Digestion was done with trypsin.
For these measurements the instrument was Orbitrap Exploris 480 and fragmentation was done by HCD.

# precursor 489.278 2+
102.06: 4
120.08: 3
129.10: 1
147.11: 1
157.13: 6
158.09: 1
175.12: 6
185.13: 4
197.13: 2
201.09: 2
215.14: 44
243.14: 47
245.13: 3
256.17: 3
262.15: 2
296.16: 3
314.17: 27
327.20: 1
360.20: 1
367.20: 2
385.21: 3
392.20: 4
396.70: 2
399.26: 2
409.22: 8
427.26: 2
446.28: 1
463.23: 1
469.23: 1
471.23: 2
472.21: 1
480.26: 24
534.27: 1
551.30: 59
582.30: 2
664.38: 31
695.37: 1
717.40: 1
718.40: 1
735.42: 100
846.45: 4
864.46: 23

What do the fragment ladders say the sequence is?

Precursor at m/z 489.278 and 2+, hence neutral mass 976.541 Da.

y fragments, read from the C-terminus, starting with one water and one proton (19.018):
y1 175.12: +156.10 = R
y2 262.15: +87.03 = S
y3 409.22: +147.07 = F
y4 480.26: +71.04 = A
y5 551.30: +71.04 = A
y6 664.38: +113.08 = L/I
y7 735.42: +71.04 = A
y8 864.46: +129.04 = E
Intact peptide (MH+) less the final y ion: 113.09 = L/I

b series read N-terminus first; origin at a proton (1.007):
b2 243.14: +242.13 = a gap that could be E + L/I, or K + N
b3 314.17: +71.03 = A
b4 427.26: +113.09 = L/I

The match is LEALAAFSR (calculated mass 976.534 Da). These steps cannot tell L from I.

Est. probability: 99%
Peaks accounted for:
175.12,y(1)
262.15,y(2)
409.22,y(3)
480.26,y(4)
551.30,y(5)
664.38,y(6)
735.42,y(7)
864.46,y(8)
243.14,b(2)
314.17,b(3)
427.26,b(4)
158.09,y(1)-NH3
245.13,y(2)-NH3
392.20,y(3)-NH3
463.23,y(4)-NH3
534.27,y(5)-NH3
846.45,y(8)-H2O
296.16,b(3)-H2O
215.14,a(2)
399.26,a(4)
157.13,int AL-CO
185.13,int AL
201.09,int EA
256.17,int ALA
327.20,int ALAA
385.21,int EALA
102.06,immonium E
120.08,immonium F